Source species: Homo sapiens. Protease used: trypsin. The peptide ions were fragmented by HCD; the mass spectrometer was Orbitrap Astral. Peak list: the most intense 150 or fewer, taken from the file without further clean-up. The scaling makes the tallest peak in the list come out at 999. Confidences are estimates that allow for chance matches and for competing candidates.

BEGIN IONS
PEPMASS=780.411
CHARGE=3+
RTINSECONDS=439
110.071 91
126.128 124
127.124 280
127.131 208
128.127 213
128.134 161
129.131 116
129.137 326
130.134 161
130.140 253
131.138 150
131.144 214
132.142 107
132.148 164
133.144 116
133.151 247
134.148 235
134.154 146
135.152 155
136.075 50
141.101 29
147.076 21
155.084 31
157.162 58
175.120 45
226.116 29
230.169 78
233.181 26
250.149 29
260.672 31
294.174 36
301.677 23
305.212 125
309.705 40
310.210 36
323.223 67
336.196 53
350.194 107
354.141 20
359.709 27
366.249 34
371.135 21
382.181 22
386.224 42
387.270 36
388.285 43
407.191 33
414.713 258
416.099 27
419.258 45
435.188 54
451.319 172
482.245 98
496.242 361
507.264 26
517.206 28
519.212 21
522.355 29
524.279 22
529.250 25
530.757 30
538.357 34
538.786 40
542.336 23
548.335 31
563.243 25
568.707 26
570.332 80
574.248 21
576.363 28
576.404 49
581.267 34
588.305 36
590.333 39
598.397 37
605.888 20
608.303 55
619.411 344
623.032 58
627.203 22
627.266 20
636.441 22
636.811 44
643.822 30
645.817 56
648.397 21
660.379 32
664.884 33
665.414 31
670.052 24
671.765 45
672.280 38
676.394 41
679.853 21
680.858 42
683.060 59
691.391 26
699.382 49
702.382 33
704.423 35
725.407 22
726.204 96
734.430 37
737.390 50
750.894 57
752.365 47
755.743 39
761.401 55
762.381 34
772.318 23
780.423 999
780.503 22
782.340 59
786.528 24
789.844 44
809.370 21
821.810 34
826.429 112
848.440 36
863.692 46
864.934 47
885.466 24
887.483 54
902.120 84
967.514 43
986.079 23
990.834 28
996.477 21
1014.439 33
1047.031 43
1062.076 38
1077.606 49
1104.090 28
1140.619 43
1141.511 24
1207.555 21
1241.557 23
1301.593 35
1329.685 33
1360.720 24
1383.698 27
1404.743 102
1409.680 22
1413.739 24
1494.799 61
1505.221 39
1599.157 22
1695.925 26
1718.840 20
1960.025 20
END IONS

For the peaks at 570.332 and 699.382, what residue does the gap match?
With a residue mass of 129.043, glutamate (E) matches the gap of 129.050.

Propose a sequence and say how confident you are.
- (+304.21)-QHEEYIADMALDPAK(+304.21): 99%

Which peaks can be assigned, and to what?
110.071 (Imm-H); 126.128 (reporter); 127.124 (reporter); 127.131 (reporter); 128.127 (reporter); 128.134 (reporter); 129.131 (reporter); 129.137 (reporter); 130.134 (reporter); 130.140 (reporter); 131.138 (reporter); 131.144 (reporter); 132.142 (reporter); 132.148 (reporter); 133.144 (reporter); 133.151 (reporter); 134.148 (reporter); 134.154 (reporter); 135.152 (reporter); 136.075 (Imm-Y); 305.212 (whole tag); 350.194 (b3^2); 414.713 (b4^2); 451.319 (y1); 496.242 (b5^2); 522.355 (y2); 542.336 (a2); 570.332 (b2); 588.305 (b7^2); 619.411 (y3); 636.811 (b8-H2O^2); 645.817 (b8^2); 699.382 (b3); 734.430 (y4); 885.466 (y13^2); 1494.799 (y11-NH3)

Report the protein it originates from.
WD repeat-containing protein 55 (WDR55, Q9H6Y2), residues 166 to 180.

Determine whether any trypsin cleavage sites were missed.
None present.

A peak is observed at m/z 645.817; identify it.
Identity of m/z 645.817: b8^2 - the first 8 residues (QHEEYIAD), charge 2+.